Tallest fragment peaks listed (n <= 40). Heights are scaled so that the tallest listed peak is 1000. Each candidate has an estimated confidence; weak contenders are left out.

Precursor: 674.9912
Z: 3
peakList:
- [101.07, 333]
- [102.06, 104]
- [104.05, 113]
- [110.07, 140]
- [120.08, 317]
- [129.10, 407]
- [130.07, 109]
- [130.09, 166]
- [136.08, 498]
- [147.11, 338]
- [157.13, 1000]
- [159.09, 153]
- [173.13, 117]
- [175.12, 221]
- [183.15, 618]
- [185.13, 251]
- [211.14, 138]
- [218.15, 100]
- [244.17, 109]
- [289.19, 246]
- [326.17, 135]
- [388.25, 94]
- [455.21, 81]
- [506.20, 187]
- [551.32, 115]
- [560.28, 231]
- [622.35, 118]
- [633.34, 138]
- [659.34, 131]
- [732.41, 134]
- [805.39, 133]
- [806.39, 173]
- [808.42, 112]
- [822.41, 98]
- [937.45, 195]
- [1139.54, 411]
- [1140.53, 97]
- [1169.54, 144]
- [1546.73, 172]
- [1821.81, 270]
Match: AIQEAGHFTMEDAAYVAAK
How sure: 99%
Formula: C89H135N23O29S
Mass error: +0.0 ppm
Bonds covered: 10 of 18
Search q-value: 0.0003
Neutral mass: 2021.952 Da
Order not shown by the fragments: A1-I2, Q3-F8, T9-M10, D12-A13
Ions assigned:
ion	m/z
imm Q	101.07
imm E	102.06
imm M	104.05
imm H	110.07
imm F	120.08
y1-H2O	129.10
y1-NH3	130.09
imm Y	136.08
y1	147.11
a2	157.13
b2	185.13
y2	218.15
y3	289.19
y4	388.25
y5	551.32
y6	622.35
y8	808.42
y9	937.45
y11	1169.54
y17-NH3	1821.81

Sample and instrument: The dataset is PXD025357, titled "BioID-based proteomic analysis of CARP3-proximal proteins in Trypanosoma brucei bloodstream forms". The analysed material came from Trypanosoma brucei. Recorded for this sample: material: cells; time: bloodstream form. enzyme=trypsin. The mass spectrometer was Q Exactive. Note that fragments of known charge are reported as if singly charged.